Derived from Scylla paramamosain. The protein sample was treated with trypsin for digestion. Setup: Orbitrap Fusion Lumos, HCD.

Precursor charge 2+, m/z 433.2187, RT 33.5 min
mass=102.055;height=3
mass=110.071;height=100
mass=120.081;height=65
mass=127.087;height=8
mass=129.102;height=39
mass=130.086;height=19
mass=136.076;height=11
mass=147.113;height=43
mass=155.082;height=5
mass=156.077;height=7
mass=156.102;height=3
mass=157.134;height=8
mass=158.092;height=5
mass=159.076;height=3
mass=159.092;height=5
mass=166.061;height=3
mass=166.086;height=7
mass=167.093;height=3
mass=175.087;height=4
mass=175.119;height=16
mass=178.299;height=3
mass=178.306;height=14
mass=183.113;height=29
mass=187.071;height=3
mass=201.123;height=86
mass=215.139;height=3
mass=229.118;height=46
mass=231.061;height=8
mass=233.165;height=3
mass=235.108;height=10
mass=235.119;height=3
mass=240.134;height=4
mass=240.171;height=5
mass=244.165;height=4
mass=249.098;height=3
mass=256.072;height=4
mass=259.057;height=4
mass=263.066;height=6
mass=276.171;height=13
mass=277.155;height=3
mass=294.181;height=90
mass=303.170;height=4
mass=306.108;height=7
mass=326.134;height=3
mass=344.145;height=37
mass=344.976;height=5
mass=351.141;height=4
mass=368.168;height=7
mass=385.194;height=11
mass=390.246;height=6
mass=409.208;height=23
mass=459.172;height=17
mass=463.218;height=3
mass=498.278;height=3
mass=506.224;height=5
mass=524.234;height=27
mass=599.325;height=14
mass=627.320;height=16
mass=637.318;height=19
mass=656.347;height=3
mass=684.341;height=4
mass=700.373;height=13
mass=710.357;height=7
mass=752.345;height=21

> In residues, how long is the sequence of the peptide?
Number of residues: 7.

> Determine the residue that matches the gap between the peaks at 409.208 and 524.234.
Here the gap is 115.026, a match for aspartate (D) with its residue mass of 115.027.

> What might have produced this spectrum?
LDIDDFK [0.99]

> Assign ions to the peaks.
y2 = 294.181 | a2 = 201.123 | immonium F = 120.081 | b2 = 229.118 | y1 = 147.113 | y1-H2O = 129.102 | internal DID = 344.145 | y4 = 524.234 | y3 = 409.208 | y6 = 752.345 | y1-NH3 = 130.086 | y5 = 637.318 | internal DIDD = 459.172 | y2-H2O = 276.171 | internal DD = 231.061 | y6-NH3++ = 368.168 | y4-H2O = 506.224 | y2-NH3 = 277.155

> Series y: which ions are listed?
y1, y2, y3, y4, y5 and y6.

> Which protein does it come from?
Laminin subunit alpha (O3P69_010835, A0AAW0TGI6), residues 3165 to 3171.

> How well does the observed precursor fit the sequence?
The expected m/z is 433.2187, making the error -0.1 ppm.